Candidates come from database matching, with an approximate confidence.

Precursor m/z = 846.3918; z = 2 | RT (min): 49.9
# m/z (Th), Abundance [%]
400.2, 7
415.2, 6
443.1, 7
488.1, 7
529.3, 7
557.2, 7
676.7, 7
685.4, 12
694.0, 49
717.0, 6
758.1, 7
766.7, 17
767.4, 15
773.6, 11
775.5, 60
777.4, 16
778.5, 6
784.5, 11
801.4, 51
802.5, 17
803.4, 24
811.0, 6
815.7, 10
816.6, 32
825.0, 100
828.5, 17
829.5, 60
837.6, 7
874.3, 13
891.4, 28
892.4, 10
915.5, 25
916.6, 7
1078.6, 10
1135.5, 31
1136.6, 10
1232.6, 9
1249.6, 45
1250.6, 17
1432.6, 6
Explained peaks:
y7+	801.4
y8+	915.5
y9+	1078.6
y10+	1135.5
y11+	1249.6
y12++	694.0
y13++	775.5
b3+	443.1
b4+	557.2
b6+	777.4
b7+	891.4
b12+	1432.6
b12++	717.0
b13++	773.6
y7-NH3+	784.5
y11-NH3+	1232.6
b7-NH3+	874.3
a3+	415.2
a4+	529.3
p-H2O++	837.6
b6+ M+1	778.5
y7+ M+1	802.5
b7+ M+1	892.4
y8+ M+1	916.6
y10+ M+1	1136.6
y11+ M+1	1250.6
Suggested sequence: (carb)-VYHNGYNPSENNIK
Certainty: strong
Modified residues: carbamylation on the N-terminus
Molecular formula: C73H106N22O25
Calculated mass: 1690.7699 Da
Precursor error: -0.5 ppm
Bonds covered: 9 of 13
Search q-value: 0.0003
Protein match: SPbeta prophage-derived glycosyltransferase SunS (sunS, O31986)
Position in protein: 217-230
Precursor neutral mass: 1690.769 Da

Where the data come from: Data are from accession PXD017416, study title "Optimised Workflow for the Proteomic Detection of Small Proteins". The sample was prepared from Bacillus subtilis subsp. subtilis str. 168. Experimental condition: strain: 168 trp+; material: cells; extract: Lys-C digest; method: LTQ Orbitrap Elite, CID. Peptide fragmentation: CID. MS2 resolution: low (0.5 m/z tolerance).